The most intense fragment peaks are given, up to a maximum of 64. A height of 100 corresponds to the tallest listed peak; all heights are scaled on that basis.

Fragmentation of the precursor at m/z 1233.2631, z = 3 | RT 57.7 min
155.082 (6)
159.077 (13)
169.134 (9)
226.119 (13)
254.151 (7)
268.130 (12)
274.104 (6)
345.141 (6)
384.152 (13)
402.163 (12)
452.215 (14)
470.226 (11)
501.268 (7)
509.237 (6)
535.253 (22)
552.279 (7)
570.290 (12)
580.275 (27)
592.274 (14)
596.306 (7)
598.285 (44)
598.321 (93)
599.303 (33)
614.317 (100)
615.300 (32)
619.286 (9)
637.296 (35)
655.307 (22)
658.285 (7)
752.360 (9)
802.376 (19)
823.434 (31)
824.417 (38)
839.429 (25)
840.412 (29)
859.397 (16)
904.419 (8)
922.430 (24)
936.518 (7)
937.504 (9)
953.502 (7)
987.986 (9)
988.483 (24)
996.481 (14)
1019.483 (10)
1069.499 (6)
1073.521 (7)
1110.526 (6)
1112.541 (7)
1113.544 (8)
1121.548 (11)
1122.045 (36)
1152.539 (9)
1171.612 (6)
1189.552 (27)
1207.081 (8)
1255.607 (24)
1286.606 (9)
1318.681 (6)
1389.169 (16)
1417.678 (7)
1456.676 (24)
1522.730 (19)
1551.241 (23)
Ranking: {"TGDAGPVGPP(ox)GPP(ox)GPP(ox)GP(ox)PGPPSGGFDFSFLPQPPQEK": "outside chance"}
Neutral mass: 3696.767 Da
Ions assigned: 598.32 -> y5, 598.29 -> b7, 637.30 -> b8-H2O, 823.43 -> y7, 1189.55 -> b14, 580.28 -> b7-H2O, 1456.68 -> b17, 922.43 -> b11, 655.31 -> b8, 535.25 -> int. PP(ox)GPP(ox)G, 452.22 -> int. PPQE, 226.12 -> int. AGP, 159.08 -> b2, 384.15 -> b5-H2O, 570.29 -> a7, 268.13 -> int. GPP(ox), 402.16 -> b5, 1121.55 -> y21 2+, 1019.48 -> b12, 987.99 -> y18 2+, 752.36 -> b9, 1286.61 -> b15, 904.42 -> b11-H2O, 254.15 -> int. GPV, 1112.54 -> y21-H2O 2+, 936.52 -> y8, 501.27 -> y4, 274.10 -> b3, 345.14 -> b4

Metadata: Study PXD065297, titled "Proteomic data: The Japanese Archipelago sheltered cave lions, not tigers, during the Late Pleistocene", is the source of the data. Recorded for this sample: organism: Panthera tigris; material: bone; setting: modern museum specimen; extract: ammonium bicarbonate extraction, trypsin digestion. Protease: trypsin. Instrument: Orbitrap Exploris 480; fragmentation: HCD.